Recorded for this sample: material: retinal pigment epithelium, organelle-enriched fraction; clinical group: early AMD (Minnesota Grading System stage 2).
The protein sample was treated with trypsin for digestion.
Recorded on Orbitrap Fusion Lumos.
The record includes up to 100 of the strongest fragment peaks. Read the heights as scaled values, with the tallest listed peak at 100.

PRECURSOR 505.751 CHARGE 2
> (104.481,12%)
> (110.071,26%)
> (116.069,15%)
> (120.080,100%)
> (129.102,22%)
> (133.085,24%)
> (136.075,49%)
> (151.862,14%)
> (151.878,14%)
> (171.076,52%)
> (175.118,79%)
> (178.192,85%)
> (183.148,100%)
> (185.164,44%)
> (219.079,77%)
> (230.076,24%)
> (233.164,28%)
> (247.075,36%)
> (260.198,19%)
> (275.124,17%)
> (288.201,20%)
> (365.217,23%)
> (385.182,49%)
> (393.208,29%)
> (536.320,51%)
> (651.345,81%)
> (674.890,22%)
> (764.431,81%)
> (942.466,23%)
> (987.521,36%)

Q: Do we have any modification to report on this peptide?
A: None to report.

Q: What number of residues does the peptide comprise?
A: The peptide has 8 residues.

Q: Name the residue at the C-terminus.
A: That is arginine (R).

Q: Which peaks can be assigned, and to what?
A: 175.118: y1 +R, 536.320: y4 +IFT, 651.345: y5 +D, 764.431: y6 +L, 247.075: b2 +DM, 219.079: a2, 120.080: imm(F)

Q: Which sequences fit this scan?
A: DMLDIFTR (confidence 99%)

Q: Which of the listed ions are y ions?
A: y1, y4, y5 and y6.

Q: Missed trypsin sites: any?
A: Zero missed sites.